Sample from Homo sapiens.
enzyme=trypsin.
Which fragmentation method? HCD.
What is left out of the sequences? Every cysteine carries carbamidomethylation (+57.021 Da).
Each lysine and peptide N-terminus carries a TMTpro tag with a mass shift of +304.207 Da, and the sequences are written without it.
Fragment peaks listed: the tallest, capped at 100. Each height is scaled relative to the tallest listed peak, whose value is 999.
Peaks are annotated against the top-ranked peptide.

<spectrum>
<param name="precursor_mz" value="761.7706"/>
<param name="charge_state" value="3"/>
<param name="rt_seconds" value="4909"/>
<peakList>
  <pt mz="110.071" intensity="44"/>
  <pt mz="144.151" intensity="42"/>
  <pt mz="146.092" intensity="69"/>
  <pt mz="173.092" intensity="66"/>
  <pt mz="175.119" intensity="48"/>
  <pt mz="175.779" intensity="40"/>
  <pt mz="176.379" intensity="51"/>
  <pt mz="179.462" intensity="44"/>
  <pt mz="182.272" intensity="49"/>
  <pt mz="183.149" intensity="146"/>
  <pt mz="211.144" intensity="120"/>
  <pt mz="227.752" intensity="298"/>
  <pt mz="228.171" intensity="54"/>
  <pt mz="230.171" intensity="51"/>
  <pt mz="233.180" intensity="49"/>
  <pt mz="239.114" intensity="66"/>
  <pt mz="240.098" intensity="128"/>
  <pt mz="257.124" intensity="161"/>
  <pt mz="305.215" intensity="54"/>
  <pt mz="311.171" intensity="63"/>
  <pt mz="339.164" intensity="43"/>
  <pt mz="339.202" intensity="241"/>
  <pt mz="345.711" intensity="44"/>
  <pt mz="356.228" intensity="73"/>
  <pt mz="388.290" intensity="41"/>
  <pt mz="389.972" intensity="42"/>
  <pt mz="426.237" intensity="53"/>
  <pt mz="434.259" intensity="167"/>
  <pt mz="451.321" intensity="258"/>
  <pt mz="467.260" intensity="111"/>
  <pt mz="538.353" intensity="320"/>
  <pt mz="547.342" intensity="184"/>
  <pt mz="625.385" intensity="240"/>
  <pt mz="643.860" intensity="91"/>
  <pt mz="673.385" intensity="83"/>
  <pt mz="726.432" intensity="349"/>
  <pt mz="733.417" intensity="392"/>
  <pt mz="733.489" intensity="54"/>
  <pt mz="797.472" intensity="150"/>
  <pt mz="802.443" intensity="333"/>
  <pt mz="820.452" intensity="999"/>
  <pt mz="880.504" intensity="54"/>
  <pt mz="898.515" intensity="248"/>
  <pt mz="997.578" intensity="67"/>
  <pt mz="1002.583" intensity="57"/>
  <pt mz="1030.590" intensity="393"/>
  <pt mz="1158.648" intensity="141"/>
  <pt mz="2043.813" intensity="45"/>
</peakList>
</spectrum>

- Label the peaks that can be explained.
  * 173.092 = int(TA)
* 183.149 = int(PI-CO)
* 211.144 = int(PI)
* 257.124 = int(QQ)
* 305.215 = whole tag
* 339.202 = int(PIQ)
* 426.237 = int(SPIQ)
* 434.259 = b1+
* 451.321 = y1+
* 467.260 = int(PIQQ)
* 538.353 = y2+
* 547.342 = b2+
* 625.385 = y3+
* 726.432 = y4+
* 733.417 = b3+
* 797.472 = y5+
* 802.443 = b4-H2O+
* 820.452 = b4+
* 880.504 = y6-H2O+
* 898.515 = y6+
* 997.578 = y7+
* 1030.590 = b6+
* 1158.648 = b7+

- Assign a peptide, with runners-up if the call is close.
  1. ELWSPIQQVTATSSK: almost certain

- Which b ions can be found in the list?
  b1, b2, b3, b4, b6 and b7.

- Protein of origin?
  MRN complex-interacting protein (MRNIP, Q6NTE8), residues 214 to 228.